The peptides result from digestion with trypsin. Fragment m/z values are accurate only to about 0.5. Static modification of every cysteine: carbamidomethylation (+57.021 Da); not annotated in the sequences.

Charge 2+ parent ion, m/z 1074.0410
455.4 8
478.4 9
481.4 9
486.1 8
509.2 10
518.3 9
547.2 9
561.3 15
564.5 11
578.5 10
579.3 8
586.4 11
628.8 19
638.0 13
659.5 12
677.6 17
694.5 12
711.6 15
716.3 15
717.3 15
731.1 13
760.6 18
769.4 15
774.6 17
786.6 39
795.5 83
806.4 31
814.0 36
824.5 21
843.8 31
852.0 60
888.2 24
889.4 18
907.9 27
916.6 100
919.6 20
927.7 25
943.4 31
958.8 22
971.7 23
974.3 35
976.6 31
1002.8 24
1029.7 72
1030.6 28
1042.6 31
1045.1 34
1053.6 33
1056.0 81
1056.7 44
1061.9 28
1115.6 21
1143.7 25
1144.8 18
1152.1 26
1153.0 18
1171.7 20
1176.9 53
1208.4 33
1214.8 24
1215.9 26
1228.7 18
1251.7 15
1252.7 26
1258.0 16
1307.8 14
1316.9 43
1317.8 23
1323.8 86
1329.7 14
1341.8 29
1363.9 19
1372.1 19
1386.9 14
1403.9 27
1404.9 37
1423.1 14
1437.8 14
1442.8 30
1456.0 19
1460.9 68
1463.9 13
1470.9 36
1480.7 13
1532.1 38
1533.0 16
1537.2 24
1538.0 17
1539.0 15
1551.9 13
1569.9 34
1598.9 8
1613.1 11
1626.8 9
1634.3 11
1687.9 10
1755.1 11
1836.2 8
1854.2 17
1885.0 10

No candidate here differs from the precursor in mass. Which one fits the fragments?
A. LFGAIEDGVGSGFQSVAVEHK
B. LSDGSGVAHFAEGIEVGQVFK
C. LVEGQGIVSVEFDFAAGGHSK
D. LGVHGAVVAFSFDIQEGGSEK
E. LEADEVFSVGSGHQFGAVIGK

Answer: B
Matched ions (b and y): 1 for A, 29 for B, 3 for C, 2 for D and 3 for E.

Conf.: 99%
Ion assignments: {"y5-NH3": 561.3, "y5": 578.5, "a8 or y6-H2O": 659.5, "y6": 677.6, "y13²⁺": 731.1, "y7 or b9-H2O": 806.4, "b17²⁺": 814.0, "b9": 824.5, "y17²⁺": 888.2, "y18²⁺": 916.6, "y8": 919.6, "b10": 971.7, "y19²⁺": 974.3, "y9": 976.6, "b11": 1042.6, "b12": 1171.7, "y11": 1176.9, "b13": 1228.7, "y12": 1323.8, "b14": 1341.8, "y13": 1460.9, "b15": 1470.9, "y14": 1532.1, "y14+i": 1533.0, "b16-H2O": 1551.9, "b16": 1569.9, "a17": 1598.9, "b17": 1626.8, "y16": 1687.9, "b18": 1755.1, "b19": 1854.2}